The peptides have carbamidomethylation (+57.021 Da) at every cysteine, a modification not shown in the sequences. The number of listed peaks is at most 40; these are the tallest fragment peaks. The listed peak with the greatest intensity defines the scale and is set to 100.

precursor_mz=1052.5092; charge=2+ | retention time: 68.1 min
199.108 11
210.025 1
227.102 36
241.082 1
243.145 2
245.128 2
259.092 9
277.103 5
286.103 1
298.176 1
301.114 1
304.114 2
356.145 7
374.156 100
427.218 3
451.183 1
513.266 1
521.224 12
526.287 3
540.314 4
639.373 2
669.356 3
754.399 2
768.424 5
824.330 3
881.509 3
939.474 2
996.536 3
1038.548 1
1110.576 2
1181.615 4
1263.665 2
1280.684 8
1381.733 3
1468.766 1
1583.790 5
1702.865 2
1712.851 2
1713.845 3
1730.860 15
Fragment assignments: 277.10: y2 +EE, 374.16: y3 +P, 521.22: y4 +F, 824.33: y7 +TSD, 243.15: b3 +GGK, 540.31: b6 +PTV, 669.36: b7 +E, 768.42: b8 +V, 881.51: b9 +L, 996.54: b10 +D, 1110.58: b11 +N, 1181.62: b12 +A, 1280.68: b13 +V, 1381.73: b14 +T, 1468.77: b15 +S, 1583.79: b16 +D, 1730.86: b17 +F, 259.09: y2-H2O, 356.15: y3-H2O, 1263.67: b13-NH3, 1712.85: b17-H2O, 1713.85: b17-NH3, 1702.87: a17, 199.11: PT internal, 227.10: PE internal, 245.13: FP internal, 286.10: TSD-H2O internal, 298.18: PTV internal, 301.11: DNA internal, 304.11: TSD internal, 427.22: PTVE internal, 451.18: TSDF internal, 526.29: PTVEV internal, 639.37: PTVEVL internal
Top hit: GGKPTVEVLDNAVTSDFPEE, 99%
Monoisotopic mass: 2103.0008 Da
Mass error: +1.5 ppm
Matched intensity: 97%
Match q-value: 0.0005
Termini: one end was not made by the enzyme

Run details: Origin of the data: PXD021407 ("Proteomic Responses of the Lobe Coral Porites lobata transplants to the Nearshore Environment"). The sample originates from Porites lobata. Experimental condition: material: coral fragment; extract: host S9 post-mitochondrial protein fraction, tryptic digest. Enzyme used for proteolysis: trypsin. Instrument: Q Exactive, HCD.